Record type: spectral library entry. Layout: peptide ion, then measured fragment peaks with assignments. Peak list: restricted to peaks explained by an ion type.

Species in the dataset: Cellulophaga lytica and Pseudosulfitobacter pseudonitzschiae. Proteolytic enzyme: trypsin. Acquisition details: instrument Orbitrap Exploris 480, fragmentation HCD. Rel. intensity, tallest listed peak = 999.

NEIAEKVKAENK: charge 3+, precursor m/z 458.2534
	102.0557;140 imm. E
	129.1023;999 y1-H2O
	130.0871;304 y1-NH3
	147.1131;753 y1
	216.0994;260 a2
	226.0826;140 b2-H2O
	244.0953;264 b2
	261.1596;263 y2
	452.5772;589 p-NH3+++
	461.2414;189 y4
	508.7920;708 y9++
	565.3356;611 y10++
	589.3315;227 y5
	620.8545;118 y11-H2O++
	688.3895;282 y6
Match probability: 99%

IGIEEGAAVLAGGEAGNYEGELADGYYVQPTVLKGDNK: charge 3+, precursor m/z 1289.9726
	171.1135;108 b2
	261.1550;222 y2
	284.1968;117 b3
	300.1563;111 internal GIE
	413.2411;112 b4
	429.1982;188 internal GIEE
	433.2036;260 y4
	541.3008;131 y10-H2O++
	542.2903;161 b5
	561.2963;262 y5
	642.3433;89 a7
	652.3300;84 b7-H2O
	670.3377;267 b7
	674.3833;304 y6
	723.3660;103 b8-H2O
	741.3765;527 b8
	791.4158;144 y14++
	822.4350;102 b9-H2O
	840.4482;562 b9
	953.5287;238 b10
	971.5534;999 y9
	1024.5665;182 b11
	1081.5886;86 b12
	1082.5907;210 y10-NH3
	1099.6097;339 y10
	1198.6749;170 y11
	1301.1261;86 y24++
	1301.6273;206 y24++ iso1
	1361.7377;178 y12
	1422.6787;201 y27++
	1449.6780;106 y28-NH3++
	1458.1931;242 y28++
	1458.6948;675 y28++ iso1
	1514.7330;197 y29++
	1599.7706;113 y31++
Match probability: 99%

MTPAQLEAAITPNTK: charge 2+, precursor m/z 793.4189
	101.0712;78 imm. Q
	104.0530;41 imm. M
	129.1027;62 y1-H2O
	141.1022;84 internal PA-CO
	147.1129;36 y1
	169.0975;168 internal PA
	200.1030;28 internal AQ
	205.1007;180 a2
	212.1048;29 internal PN
	233.0954;137 b2
	242.1511;34 internal QL
	248.1617;41 y2
	297.1559;641 internal PAQ
	312.1395;49 b3-H2O
	313.1497;42 internal TPN
	398.2048;35 internal TPAQ
	401.1880;45 b4
	410.2394;193 internal PAQL
	441.2429;36 y4-H2O
	442.2307;88 y4-NH3
	459.2564;858 y4
	529.2455;48 b5
	539.2826;247 internal PAQLE
	542.2923;64 y5-H2O
	560.3043;521 y5
	584.3214;122 y11-H2O++
	593.3218;53 y11++
	610.3181;152 internal PAQLEA
	624.3177;64 b6-H2O
	642.3264;63 b6
	668.3641;73 y13-H2O++
	668.8613;130 y13-NH3++
	673.3896;241 y6
	677.3724;999 y13++
	727.8978;110 y14++
	744.4257;416 y7
	784.4149;77 p-H2O++
	798.4405;27 y8-NH3
	815.4628;593 y8
	913.4438;43 b9
	926.4913;67 y9-H2O
	944.5066;753 y9
	1057.5897;568 y10
	1168.6172;90 y11-NH3
	1185.6423;275 y11
	1256.6903;165 y12
	1353.7397;275 y13
Match probability: 99%

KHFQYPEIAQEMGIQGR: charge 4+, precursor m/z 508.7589
	101.0709;129 imm. Q
	102.0551;159 imm. E
	104.0529;325 imm. M
	360.1994;430 y3
	465.7289;118 b7++
	473.2839;272 y4
	522.2706;238 b8++
	530.3047;999 y5
	557.7894;152 b9++
	621.8190;135 b10++
	661.3478;190 y6
	686.3426;167 b11++
	704.3557;91 b5
	930.4537;174 b7
	1043.5426;82 b8
	1114.5740;86 b9
Match probability: 99%